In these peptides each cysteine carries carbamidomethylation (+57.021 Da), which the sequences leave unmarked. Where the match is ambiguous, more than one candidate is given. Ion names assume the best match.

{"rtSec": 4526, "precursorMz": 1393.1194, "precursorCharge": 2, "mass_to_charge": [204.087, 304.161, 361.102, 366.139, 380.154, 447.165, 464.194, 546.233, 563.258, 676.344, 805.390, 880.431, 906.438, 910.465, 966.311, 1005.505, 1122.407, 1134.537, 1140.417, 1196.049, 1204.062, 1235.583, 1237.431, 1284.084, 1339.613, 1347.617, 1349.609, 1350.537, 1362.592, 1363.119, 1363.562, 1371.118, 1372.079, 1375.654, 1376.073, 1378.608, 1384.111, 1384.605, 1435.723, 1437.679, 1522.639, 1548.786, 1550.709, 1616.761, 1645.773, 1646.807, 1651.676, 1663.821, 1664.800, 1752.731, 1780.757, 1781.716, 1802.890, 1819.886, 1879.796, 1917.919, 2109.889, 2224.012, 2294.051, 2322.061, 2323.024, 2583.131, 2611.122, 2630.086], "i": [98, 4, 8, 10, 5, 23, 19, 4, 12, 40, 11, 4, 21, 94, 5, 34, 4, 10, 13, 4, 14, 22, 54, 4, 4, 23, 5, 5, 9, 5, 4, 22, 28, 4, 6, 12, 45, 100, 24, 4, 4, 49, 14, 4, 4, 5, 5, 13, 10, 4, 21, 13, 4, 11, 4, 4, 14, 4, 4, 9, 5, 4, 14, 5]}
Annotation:
- y2 +ER, 304.161
- y3 +C, 464.194
- y4 +V, 563.258
- y5 +L, 676.344
- y6 +E, 805.390
- y7 +T, 906.438
- y8 +V, 1005.505
- y9 +E, 1134.537
- y10 +T, 1235.583
- y12 +SI, 1435.723
- y13 +I, 1548.786
- y14 +D, 1663.821
- y15 +R, 1819.886
- y15^2, 910.465
- y20^2, 1204.062
- y21^2 +C, 1284.084
- b8, 966.311
- b9 +R, 1122.407
- b10 +D, 1237.431
- b11 +I, 1350.537
- b14 +SIT, 1651.676
- b15 +E, 1780.757
- b16 +V, 1879.796
- b18 +TE, 2109.889
- b20 +LV, 2322.061
- b22 +CE, 2611.122
- y3-NH3, 447.165
- y4-NH3, 546.233
- y14-NH3, 1646.807
- y15-NH3, 1802.890
- y16-NH3, 1917.919
- b3-H2O, 361.102
- a15, 1752.731
- a20, 2294.051
- a22, 2583.131
- p-H2O^2, 1384.111
- p-NH3^2, 1384.605
Interpretation: MSCPSCQDRDISITEVTELVCER
Estimated probability: 0.99
Formula: C110H185N33O43S4
Precursor mass error: +2.0 ppm
Matched intensity: 69%
Backbone bonds with an ion: 16 of 22
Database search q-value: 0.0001
Observed mass: 2784.224 Da

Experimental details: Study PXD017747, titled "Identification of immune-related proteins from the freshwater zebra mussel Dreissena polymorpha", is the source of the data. Organism of origin: Dreissena polymorpha. Digestion protease: trypsin. Instrument | Q Exactive HF.